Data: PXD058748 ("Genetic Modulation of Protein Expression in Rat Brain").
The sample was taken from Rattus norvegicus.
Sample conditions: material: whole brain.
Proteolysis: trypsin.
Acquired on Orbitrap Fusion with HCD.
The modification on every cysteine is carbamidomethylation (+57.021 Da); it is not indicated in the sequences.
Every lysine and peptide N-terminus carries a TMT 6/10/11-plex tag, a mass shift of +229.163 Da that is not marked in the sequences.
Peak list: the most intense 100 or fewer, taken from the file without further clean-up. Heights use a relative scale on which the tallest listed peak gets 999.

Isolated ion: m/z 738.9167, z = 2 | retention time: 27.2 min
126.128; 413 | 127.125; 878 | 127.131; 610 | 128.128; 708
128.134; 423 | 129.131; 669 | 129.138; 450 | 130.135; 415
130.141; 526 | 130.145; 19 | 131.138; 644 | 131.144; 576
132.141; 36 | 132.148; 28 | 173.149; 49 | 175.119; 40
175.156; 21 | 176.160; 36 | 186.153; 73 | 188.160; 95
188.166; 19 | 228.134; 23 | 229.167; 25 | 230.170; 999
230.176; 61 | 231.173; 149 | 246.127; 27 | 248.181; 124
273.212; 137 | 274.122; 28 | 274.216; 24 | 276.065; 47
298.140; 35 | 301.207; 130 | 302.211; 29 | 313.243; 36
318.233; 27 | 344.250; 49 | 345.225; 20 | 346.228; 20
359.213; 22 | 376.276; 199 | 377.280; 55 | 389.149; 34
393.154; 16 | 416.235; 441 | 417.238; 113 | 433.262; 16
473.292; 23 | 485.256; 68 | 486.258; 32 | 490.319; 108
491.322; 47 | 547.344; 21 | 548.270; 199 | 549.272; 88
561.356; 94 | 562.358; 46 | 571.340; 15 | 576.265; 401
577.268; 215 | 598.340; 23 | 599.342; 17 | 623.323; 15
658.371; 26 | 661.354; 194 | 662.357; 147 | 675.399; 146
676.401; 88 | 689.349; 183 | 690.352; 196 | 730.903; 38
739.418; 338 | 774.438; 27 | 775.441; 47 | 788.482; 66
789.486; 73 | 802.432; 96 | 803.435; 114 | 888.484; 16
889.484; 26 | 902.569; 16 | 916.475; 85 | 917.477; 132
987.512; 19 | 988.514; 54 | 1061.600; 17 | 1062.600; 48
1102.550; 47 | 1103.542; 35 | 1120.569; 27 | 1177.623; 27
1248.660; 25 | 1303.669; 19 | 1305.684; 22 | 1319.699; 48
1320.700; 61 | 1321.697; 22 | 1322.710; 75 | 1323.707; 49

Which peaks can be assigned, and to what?
* 126.128 = reporter ion
* 127.125 = reporter ion
* 127.131 = reporter ion
* 128.128 = reporter ion
* 128.134 = reporter ion
* 129.131 = reporter ion
* 129.138 = reporter ion
* 130.135 = reporter ion
* 130.141 = reporter ion
* 130.145 = reporter ion
* 131.138 = reporter ion
* 131.144 = reporter ion
* 132.141 = reporter ion M+1
* 132.148 = reporter ion M+1
* 230.170 = whole tag
* 231.173 = whole tag M+1
* 273.212 = a1
* 274.216 = a1 M+1
* 301.207 = b1
* 302.211 = b1 M+1
* 376.276 = y1
* 377.280 = y1 M+1
* 389.149 = internal-DCI
* 416.235 = b2
* 417.238 = b2 M+1
* 473.292 = y2-NH3
* 490.319 = y2
* 491.322 = y2 M+1
* 548.270 = a3
* 549.272 = a3 M+1
* 561.356 = y3
* 562.358 = y3 M+1
* 576.265 = b3
* 577.268 = b3 M+1
* 658.371 = y4-NH3
* 661.354 = a4
* 662.357 = a4 M+1
* 675.399 = y4
* 676.401 = y4 M+1
* 689.349 = b4
* 774.438 = a5
* 788.482 = y5
* 802.432 = b5
* 888.484 = a6
* 916.475 = b6
* 987.512 = b7
* 1061.600 = y7

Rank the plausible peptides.
ADCIINANK
Confidence: high
Lower-ranked matches: none in contention

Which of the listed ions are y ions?
y1, y2, y3, y4, y5 and y7.